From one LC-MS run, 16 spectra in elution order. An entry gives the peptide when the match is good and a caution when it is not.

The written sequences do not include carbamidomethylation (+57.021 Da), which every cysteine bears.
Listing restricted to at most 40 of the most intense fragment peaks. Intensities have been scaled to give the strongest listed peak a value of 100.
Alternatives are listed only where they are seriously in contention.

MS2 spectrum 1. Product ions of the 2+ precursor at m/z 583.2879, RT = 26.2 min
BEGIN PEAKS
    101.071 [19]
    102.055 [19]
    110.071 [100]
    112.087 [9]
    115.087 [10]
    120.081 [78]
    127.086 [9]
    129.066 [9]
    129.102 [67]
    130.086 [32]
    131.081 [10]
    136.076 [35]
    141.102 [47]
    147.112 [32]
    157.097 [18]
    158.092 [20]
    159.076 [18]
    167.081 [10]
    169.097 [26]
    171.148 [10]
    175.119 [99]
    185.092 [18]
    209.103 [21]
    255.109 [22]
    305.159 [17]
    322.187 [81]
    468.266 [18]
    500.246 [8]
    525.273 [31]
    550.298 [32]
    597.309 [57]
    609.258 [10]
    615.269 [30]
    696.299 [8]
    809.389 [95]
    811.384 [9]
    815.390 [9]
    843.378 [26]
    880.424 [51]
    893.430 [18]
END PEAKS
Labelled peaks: y1 (175.12) | y2 (322.19) | y4 (550.30) | y7 (893.43) | y8²⁺ (525.27) | b4 (500.25) | b5 (615.27) | b7 (843.38) | y1-NH3 (158.09) | y2-NH3 (305.16) | b2-NH3 (255.11) | a7 (815.39) | E immonium (102.06) | R-NH3 immonium (112.09) | F immonium (120.08)
Possible identities:
1) DREVDVEFR at M+1 (99%)
Share of listed intensity explained: 40%
Cleavages seen: 6 of 8
From protein: Homoserine dehydrogenase (PTTT1_LOCUS54765, A0A8J9TFZ9)

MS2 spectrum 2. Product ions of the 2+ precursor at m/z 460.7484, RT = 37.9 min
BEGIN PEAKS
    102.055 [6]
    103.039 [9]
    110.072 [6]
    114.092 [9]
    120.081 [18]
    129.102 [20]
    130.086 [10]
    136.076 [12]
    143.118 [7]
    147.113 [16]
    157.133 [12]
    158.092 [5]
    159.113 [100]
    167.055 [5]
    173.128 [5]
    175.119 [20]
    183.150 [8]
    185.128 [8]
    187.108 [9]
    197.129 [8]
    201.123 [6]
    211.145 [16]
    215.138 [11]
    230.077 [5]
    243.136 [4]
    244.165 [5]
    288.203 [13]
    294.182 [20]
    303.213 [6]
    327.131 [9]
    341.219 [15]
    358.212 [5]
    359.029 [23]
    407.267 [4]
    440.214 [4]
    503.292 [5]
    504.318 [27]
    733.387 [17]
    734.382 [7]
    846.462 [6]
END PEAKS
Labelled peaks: y1 (147.11) | y2 (294.18) | y3 (407.27) | y4 (504.32) | y6 (733.39) | b2 (187.11) | y1-H2O (129.10) | y1-NH3 (130.09) | a2 (159.11) | int PL-CO (183.15) | int PL (211.15) | int ND (230.08) | int NDP (327.13) | int PLF (358.21) | int NDPL (440.21) | F immonium (120.08)
Possible identities:
1) SVNDPLFK at M+1 (99%)
Share of listed intensity explained: 58%
Cleavages seen: 5 of 7
From protein: Uncharacterized protein (PTTT1_LOCUS26850, A0A8J9S8I7)

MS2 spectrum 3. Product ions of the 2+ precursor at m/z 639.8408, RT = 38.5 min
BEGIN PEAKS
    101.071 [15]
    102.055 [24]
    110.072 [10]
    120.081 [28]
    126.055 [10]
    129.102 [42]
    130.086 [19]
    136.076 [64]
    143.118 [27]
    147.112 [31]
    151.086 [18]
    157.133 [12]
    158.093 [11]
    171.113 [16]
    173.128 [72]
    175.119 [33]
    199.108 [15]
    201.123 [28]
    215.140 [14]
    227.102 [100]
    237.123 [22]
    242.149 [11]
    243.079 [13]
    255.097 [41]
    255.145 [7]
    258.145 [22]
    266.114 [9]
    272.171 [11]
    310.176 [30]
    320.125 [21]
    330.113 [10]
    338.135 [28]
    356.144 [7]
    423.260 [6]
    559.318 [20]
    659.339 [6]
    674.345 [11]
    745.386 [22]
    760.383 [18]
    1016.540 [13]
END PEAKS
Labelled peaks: y1 (147.11) | b2 (201.12) | b3 (258.15) | y1-H2O (129.10) | y1-NH3 (130.09) | y7-CH4SO (659.34) | a2 (173.13) | E immonium (102.06)
Possible identities:
1) TVGLAIEASAAM[+15.9949]K at M+1 (20%)
2) IGSGLSRTASSSR (15%)
The fragments do not clearly separate these candidates.

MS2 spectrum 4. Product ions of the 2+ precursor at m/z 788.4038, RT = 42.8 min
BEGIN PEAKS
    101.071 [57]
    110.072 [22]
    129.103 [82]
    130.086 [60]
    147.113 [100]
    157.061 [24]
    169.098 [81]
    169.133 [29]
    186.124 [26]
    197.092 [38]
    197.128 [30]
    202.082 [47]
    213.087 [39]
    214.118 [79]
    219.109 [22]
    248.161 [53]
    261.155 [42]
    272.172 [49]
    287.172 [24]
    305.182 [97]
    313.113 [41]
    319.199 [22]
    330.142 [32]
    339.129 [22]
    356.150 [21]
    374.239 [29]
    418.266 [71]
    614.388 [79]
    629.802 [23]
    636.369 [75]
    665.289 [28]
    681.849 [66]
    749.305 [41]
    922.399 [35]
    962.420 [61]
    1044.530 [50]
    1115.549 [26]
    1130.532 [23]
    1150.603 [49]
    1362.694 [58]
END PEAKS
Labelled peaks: y1 (147.11) | y2 (248.16) | y3 (305.18) | y4 (418.27) | y6 (614.39) | y11 (1150.60) | y13 (1362.69) | y13²⁺ (681.85) | b2 (214.12) | b9 (962.42) | y1-H2O (129.10) | y1-NH3 (130.09) | y3-H2O (287.17) | b2-NH3 (197.09) | a2 (186.12) | int PV-CO (169.13) | int PV (197.13) | int PD (213.09) | Q immonium (101.07)
Possible identities:
1) VNPDGTIQDPVLGTK, carrying a sodium ion in place of a proton (+21.982 Da) at an undetermined site (90%)
From protein: Rieske domain-containing protein (PTTT1_LOCUS2448, A0A8J9X0V7)

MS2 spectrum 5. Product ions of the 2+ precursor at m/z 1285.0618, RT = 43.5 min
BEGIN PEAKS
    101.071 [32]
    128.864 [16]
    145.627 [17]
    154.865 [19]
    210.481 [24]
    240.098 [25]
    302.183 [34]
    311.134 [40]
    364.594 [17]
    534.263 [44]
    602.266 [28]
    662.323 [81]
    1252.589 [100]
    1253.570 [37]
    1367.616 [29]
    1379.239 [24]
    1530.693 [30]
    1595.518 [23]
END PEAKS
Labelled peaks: y5 (534.26) | y6 (662.32) | y11 (1252.59) | y12 (1367.62) | y13 (1530.69) | b3-H2O (311.13) | Q immonium (101.07)
Possible identities:
1) EAQQYSETTYDGYQEIQSANSR at M+1 (60%)

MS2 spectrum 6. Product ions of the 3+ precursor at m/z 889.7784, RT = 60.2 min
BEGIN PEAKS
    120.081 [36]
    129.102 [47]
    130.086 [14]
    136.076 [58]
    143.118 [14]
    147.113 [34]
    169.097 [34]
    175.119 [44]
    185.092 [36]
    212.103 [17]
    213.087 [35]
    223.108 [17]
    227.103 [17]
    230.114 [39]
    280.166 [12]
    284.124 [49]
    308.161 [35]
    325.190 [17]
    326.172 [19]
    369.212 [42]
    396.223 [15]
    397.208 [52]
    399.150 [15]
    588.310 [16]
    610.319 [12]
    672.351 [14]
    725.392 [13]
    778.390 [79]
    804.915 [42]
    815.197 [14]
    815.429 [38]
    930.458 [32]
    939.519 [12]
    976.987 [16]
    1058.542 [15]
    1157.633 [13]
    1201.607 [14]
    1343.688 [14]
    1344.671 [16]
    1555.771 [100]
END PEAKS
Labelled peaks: y1 (175.12) | y5 (588.31) | y7 (815.43) | y8 (930.46) | y10 (1157.63) | y12 (1343.69) | y12²⁺ (672.35) | y14 (1555.77) | y14²⁺ (778.39) | b2 (230.11) | b2-H2O (212.10) | b2-NH3 (213.09) | b3-H2O (325.19) | b3-NH3 (326.17) | b4-H2O (396.22) | b4-NH3 (397.21) | b6-H2O (610.32) | int SP (185.09) | int PE (227.10) | int PEG (284.12) | int PDGE (399.15)
Possible identities:
1) QTLAVDSPEGIPDGEVKDNIAEVNR at M+1 (90%)
Share of listed intensity explained: 58%
Cleavages seen: 8 of 24
From protein: Uncharacterized protein (PHATRDRAFT_bd1693, B7S462)

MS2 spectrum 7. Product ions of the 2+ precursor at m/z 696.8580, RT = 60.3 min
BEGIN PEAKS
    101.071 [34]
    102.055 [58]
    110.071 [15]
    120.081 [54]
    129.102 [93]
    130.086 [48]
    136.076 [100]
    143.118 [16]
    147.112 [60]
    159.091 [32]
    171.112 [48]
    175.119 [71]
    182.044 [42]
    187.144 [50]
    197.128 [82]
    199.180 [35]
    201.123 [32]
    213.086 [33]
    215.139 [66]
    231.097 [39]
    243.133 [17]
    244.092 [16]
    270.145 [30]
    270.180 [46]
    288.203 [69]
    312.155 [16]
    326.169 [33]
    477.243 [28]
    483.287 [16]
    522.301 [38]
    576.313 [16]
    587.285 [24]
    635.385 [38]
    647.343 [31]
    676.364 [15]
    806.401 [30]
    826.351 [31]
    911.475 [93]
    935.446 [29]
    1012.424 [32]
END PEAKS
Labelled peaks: y1 (147.11) | y4 (477.24) | y5 (576.31) | y7 (806.40) | y8 (935.45) | b2 (215.14) | y1-H2O (129.10) | y1-NH3 (130.09) | b2-H2O (197.13) | b3-H2O (326.17) | a2 (187.14) | E immonium (102.06) | W immonium (159.09)
Possible identities:
1) ITELETEVSGWK at M+1 (99%)
Share of listed intensity explained: 38%
Cleavages seen: 6 of 11
From protein: BZIP transcription factor (ptbZIP13, F8WL61)

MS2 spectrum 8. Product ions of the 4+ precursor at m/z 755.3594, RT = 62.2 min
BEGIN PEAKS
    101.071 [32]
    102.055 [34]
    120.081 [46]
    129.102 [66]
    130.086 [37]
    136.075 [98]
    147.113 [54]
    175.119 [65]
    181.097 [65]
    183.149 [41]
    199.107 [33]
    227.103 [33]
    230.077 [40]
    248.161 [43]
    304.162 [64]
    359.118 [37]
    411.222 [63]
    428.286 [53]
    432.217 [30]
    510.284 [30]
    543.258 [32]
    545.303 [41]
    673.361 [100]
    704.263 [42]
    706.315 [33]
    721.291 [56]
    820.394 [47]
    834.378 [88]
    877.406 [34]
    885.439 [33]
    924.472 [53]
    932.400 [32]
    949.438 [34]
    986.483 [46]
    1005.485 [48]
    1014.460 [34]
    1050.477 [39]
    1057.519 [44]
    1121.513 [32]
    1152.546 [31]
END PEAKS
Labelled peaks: y1 (147.11) | y2 (248.16) | y3 (411.22) | y4 (510.28) | y8 (924.47) | b6 (721.29) | y1-H2O (129.10) | y1-NH3 (130.09) | b6-NH3 (704.26) | b15-NH3²⁺ (932.40) | a1 (101.07) | E immonium (102.06) | Y immonium (136.08)
Possible identities:
1) QDHPDQPELYDQREEIVGDELVYTK at M+2 (85%)
Share of listed intensity explained: 34%
Cleavages seen: 6 of 24
From protein: Uncharacterized protein (PHATRDRAFT_36211, B7G0P8)

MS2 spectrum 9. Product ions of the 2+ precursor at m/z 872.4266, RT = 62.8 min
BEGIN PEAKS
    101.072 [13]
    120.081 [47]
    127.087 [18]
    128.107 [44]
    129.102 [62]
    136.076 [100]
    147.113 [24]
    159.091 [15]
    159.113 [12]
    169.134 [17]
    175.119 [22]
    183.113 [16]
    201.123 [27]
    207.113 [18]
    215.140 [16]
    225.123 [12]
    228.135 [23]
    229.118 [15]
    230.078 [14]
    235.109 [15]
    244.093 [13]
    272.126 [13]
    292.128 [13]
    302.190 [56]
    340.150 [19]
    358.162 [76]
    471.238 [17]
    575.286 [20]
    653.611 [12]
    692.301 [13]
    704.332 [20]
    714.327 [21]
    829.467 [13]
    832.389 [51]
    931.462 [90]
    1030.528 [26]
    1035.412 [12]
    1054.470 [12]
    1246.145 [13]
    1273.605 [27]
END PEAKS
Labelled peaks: y1 (175.12) | y6 (575.29) | y7 (704.33) | y8 (832.39) | y9 (931.46) | y10 (1030.53) | y12 (1273.61) | b3 (358.16) | b4 (471.24) | b6 (714.33) | b2-H2O (225.12) | b3-H2O (340.15) | a1 (128.11) | a2 (215.14) | int DL-CO (201.12) | int LN (228.14) | int DL (229.12) | int NE (244.09) | Q immonium (101.07)
Possible identities:
1) [+42.0106]-LSDLNEVVQENTGAGR (85%)
Share of listed intensity explained: 52%
Cleavages seen: 8 of 15
From protein: Tic22-like protein (PTTT1_LOCUS9212, A0A8J9T7E1)

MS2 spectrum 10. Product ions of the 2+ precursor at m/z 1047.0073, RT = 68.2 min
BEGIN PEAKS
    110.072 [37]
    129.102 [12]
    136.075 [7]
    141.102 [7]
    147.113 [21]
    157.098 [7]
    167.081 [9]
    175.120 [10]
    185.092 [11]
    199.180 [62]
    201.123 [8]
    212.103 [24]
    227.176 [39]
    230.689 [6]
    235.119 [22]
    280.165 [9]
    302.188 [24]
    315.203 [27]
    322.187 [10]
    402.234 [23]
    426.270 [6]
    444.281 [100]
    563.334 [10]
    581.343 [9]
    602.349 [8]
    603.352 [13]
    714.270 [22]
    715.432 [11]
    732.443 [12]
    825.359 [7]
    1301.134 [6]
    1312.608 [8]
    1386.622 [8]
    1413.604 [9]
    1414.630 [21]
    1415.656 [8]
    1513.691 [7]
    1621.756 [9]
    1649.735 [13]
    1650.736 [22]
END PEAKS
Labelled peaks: y1 (147.11) | y4 (444.28) | y5 (581.34) | b2 (212.10) | b6 (714.27) | b13 (1413.60) | b15 (1649.74) | b15²⁺ (825.36) | y1-H2O (129.10) | y4-H2O (426.27) | y5-H2O (563.33) | H immonium (110.07) | Y immonium (136.08) | b15 13C (1650.74)
Possible identities:
1) NPTTYDGLESIAEVHPSIK with a sodium ion in place of a proton (+21.982 Da); the site is not settled (40%)

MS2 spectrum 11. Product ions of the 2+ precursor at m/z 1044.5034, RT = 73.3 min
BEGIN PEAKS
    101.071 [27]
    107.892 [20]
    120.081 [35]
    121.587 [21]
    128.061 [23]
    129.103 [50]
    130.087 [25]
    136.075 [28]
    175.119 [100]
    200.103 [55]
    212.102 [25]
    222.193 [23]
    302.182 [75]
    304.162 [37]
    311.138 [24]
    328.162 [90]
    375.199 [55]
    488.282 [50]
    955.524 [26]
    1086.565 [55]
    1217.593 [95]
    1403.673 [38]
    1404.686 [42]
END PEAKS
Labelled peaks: y1 (175.12) | y2 (304.16) | y3 (375.20) | y4 (488.28) | y9 (1086.57) | y10 (1217.59) | y11 (1403.67) | b2 (200.10) | b3 (328.16) | b3-NH3 (311.14) | Q immonium (101.07) | y11 13C (1404.69)
Possible identities:
1) AQQLENWMNQQEVLAER at M+1 (98%)
Share of listed intensity explained: 66%
Cleavages seen: 9 of 16
From protein: Uncharacterized protein (PHATRDRAFT_43716, B7FT77)

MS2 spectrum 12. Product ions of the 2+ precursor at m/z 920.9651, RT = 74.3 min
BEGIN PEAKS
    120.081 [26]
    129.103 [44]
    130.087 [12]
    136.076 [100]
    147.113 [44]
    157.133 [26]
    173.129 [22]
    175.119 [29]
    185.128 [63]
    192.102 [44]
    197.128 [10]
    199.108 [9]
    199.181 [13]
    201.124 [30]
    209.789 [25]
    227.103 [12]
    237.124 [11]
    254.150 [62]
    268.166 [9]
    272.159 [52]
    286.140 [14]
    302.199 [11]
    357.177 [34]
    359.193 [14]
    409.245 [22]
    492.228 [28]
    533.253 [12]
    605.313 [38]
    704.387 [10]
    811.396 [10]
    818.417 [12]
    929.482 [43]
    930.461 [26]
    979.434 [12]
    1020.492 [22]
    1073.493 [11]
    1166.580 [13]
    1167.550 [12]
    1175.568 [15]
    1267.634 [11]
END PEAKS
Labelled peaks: y1 (147.11) | y4 (492.23) | y5 (605.31) | y6 (704.39) | y7 (818.42) | y9 (1020.49) | y10 (1167.55) | b2 (185.13) | b3 (272.16) | y1-H2O (129.10) | y1-NH3 (130.09) | y3-H2O (359.19) | b3-H2O (254.15) | a2 (157.13) | int SL-CO (173.13) | int SL (201.12) | F immonium (120.08)
Possible identities:
1) LASLSTTFSN[+0.9840]NVLDETK (80%)
2) LASLSTTFSNN[+0.9840]VLDETK (15%)
Too few site-determining ions to place the modification firmly.
From protein: oligopeptidase A (PTTT1_LOCUS2344, A0A8J9RZ95)

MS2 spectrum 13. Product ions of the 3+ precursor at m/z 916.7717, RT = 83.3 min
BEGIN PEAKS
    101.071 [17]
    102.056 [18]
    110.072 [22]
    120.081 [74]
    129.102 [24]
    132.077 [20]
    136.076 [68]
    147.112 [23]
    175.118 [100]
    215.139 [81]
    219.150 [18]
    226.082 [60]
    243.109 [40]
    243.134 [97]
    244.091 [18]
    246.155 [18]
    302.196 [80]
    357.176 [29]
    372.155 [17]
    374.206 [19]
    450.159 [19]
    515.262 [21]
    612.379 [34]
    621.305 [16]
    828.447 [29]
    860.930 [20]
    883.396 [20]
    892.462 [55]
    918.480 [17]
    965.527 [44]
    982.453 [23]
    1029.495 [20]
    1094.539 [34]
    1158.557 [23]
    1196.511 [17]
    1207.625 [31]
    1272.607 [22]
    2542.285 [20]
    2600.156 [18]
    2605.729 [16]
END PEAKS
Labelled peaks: y1 (175.12) | y2 (246.16) | y8 (892.46) | y9 (1029.50) | y9²⁺ (515.26) | y10 (1158.56) | y17²⁺ (982.45) | b2 (243.13) | b3 (357.18) | y6-CH4SO (612.38) | a2 (215.14) | int EN-H2O (226.08) | int NQ (243.11) | int EN (244.09) | Q immonium (101.07) | E immonium (102.06) | H immonium (110.07) | Y immonium (136.08)
Possible identities:
1) IENQEGLEN[+0.9840]YGDILEHTDAIM[+15.9949]VAR at M+1 (45%)
2) IENQEGLENYGDILEHTDAIM[+15.9949]VAR at M+2 (45%)
The extra dalton could be deamidation or an isotope peak.
From protein: Pyruvate kinase (PK4, Q2TSW7)

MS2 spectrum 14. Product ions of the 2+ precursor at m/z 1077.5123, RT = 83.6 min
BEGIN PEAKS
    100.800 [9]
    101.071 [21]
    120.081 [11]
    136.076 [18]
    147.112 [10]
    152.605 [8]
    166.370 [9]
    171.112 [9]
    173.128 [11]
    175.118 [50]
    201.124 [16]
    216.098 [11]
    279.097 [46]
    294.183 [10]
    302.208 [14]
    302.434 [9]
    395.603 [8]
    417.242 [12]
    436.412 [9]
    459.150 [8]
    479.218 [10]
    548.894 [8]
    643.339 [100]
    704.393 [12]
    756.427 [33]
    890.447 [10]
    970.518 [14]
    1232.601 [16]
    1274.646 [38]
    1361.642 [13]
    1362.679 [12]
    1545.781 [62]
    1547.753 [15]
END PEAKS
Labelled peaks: y1 (175.12) | y3 (417.24) | y5 (643.34) | y6 (756.43) | y8 (970.52) | y10 (1232.60) | y11 (1361.64) | int ASG (216.10) | Q immonium (101.07) | F immonium (120.08)
Possible identities:
1) LTQASGSM[+15.9949]EFDDVLPELER at M+1 (90%)
Share of listed intensity explained: 44%
Cleavages seen: 7 of 18
From protein: oligopeptidase A (PTTT1_LOCUS2344, A0A8J9RZ95)

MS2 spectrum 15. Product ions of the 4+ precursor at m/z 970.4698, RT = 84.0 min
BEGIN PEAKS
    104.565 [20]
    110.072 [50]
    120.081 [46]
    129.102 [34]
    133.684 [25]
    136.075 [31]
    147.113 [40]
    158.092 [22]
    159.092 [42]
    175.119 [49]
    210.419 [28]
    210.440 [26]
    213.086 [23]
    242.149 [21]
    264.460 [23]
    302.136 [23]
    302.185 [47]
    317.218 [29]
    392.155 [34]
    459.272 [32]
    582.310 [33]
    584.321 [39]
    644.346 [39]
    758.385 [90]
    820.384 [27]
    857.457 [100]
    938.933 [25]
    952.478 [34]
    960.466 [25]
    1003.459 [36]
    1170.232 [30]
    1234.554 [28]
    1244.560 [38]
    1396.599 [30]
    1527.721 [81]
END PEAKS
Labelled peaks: y1 (175.12) | y4 (459.27) | y6 (644.35) | y7 (758.39) | y8 (857.46) | y14 (1527.72) | y25³⁺ (960.47) | b3 (302.14) | y1-NH3 (158.09) | y17-H2O²⁺ (938.93) | y18-NH3²⁺ (1003.46) | int PD (213.09) | H immonium (110.07) | W immonium (159.09)
Possible identities:
1) VSDAGAVQDREDLLTWVQTEHPDCNALVNNAGVQR at M+1 (50%)
2) VSDAGAVQ[+0.9840]DREDLLTWVQTEHPDCNALVNNAGVQR (5%)
The extra dalton could be deamidation or an isotope peak.

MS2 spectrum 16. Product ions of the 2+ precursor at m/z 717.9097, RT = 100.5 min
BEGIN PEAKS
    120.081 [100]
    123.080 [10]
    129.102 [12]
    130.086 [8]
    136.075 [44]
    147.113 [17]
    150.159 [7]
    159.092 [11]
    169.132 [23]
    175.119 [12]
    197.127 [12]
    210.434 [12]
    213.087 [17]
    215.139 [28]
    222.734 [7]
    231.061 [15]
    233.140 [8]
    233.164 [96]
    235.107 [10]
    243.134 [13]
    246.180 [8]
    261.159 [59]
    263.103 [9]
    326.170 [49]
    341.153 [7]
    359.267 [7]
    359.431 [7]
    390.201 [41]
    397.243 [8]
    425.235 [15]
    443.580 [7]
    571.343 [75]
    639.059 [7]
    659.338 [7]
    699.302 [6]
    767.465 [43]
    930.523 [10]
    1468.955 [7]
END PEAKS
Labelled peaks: y1 (147.11) | y2 (246.18) | y3 (359.27) | y5 (571.34) | y7 (767.47) | y8 (930.52) | b2 (261.16) | b3 (390.20) | y1-H2O (129.10) | y1-NH3 (130.09) | a2 (233.16) | int PV-CO (169.13) | int PV (197.13) | int PD (213.09) | int IE-CO (215.14) | int IE (243.13) | int PDL (326.17) | int VPDL (425.24) | F immonium (120.08) | Y immonium (136.08)
Possible identities:
1) FIELYPVPDLVK at M+2 (99%)
Share of listed intensity explained: 81%
Cleavages seen: 8 of 11
From protein: Uncharacterized protein (PTTT1_LOCUS21176, A0A8J9S4J6)

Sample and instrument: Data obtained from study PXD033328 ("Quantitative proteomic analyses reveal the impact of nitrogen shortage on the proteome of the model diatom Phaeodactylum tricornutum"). The material is from Phaeodactylum tricornutum. The study provides a reference proteome of the model diatom Phaeodactylum tricornutum under nitrogen shortage. Cells were grown for 7 days in triplicate flasks in nitrogen-rich (10N10P) or nitrate-free (00N10P) artificial seawater medium, and proteomes were compared by label-free quantitative proteomics. The sample: strain: Pt1 CCMP2561; material: cells; time: 7 days. The digestion used trypsin. The mass spectrometer used was Q Exactive HF, with HCD as the fragmentation method.